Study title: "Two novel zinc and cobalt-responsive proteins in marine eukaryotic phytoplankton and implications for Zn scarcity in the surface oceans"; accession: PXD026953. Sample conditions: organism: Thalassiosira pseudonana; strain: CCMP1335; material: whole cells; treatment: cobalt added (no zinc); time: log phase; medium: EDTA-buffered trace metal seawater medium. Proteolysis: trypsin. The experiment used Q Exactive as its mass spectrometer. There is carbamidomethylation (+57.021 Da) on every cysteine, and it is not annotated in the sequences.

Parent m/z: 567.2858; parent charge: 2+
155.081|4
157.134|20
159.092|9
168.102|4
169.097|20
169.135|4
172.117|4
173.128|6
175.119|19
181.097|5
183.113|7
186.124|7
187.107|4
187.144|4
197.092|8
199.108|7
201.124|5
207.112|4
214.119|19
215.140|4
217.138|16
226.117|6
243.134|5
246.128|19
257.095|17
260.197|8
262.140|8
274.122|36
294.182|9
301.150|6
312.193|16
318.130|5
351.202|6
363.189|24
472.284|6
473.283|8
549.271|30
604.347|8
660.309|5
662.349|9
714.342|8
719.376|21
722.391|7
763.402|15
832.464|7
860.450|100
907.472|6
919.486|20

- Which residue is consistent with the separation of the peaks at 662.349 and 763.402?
  The separation is 101.053, consistent with threonine (T) at residue mass 101.048.

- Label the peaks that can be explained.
  y2+ +DK (262.140); y3+ +T (363.189); y4+ +W (549.271); y5+ +I (662.349); y6+ +T (763.402); y7+ +P (860.450); b2+ +IC (274.122); a2+ (246.128); internal PT-H2O (181.097); internal TI-CO (187.144); internal PT (199.108); internal TI (215.140); internal PTI-H2O (294.182); internal PTI (312.193); internal PTIWTD (714.342); Imm-W (159.092)

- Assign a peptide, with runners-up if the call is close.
  ICPTIWTDK
Confidence in the match: 0.99
Competing matches: nothing close

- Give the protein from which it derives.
  Uncharacterized protein (THAPSDRAFT_31113, B8BSI6, Thalassiosira pseudonana), residues 48 to 56.

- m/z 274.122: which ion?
  For m/z 274.122, the assignment is b2+: the first 2 residues (IC), charge 1+.

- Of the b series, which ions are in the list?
  b2.

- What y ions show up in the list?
  y2, y3, y4, y5, y6 and y7.